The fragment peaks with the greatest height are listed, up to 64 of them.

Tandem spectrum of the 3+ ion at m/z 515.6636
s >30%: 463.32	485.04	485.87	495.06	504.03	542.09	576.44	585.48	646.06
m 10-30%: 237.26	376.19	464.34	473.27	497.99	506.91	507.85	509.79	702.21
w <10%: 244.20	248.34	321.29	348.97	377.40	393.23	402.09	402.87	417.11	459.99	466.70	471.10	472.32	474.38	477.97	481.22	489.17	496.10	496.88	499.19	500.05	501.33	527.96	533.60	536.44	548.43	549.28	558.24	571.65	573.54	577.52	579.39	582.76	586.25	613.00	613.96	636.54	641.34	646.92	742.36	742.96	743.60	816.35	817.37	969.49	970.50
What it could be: {"(+229.16)-ISALQGK(+42.01)LSK(+229.16)": "very likely, 95%"}
Mods: a TMT 6/10/11-plex tag on the N-terminus, acetylation on K7 and a TMT 6/10/11-plex tag on K10
Chemical formula: C64[13C]8H127N15[15N]2O19
Calculated monoisotopic mass: 1543.9703 Da
Precursor mass error: -0.9 ppm
Cleavages seen: 5 of 9
Source protein: Zinc finger protein 638 (ZNF638, Q14966)
Position in protein: 1471-1480
Residues the ladder does not order: I1-A3, L4-Q5, G6-K7
Peak labels:
376.19  y1
463.32  y2
464.34  y2 iso1
473.27  a3
485.04  b7++
501.33  b3
509.79  prec-H2O+++
542.09  b8++
576.44  y3
577.52  y3 iso1
585.48  b9++
742.36  b5
969.49  b7

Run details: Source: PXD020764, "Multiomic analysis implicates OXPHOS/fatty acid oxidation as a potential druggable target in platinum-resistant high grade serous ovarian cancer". Sample organism: Homo sapiens. Experimental condition: material: cells; health: high grade serous ovarian cancer; extract: acetyl-lysine peptide enrichment (acetylome); multiplexed conditions: cell line pairs (platinum-sensitive and resistant), carboplatin 8 h, 24 h or vehicle, plus bridge channel. The sample was digested using trypsin. Acquisition details: instrument Orbitrap Fusion, fragmentation CID. Expect fragment mass errors of up to 0.5 m/z.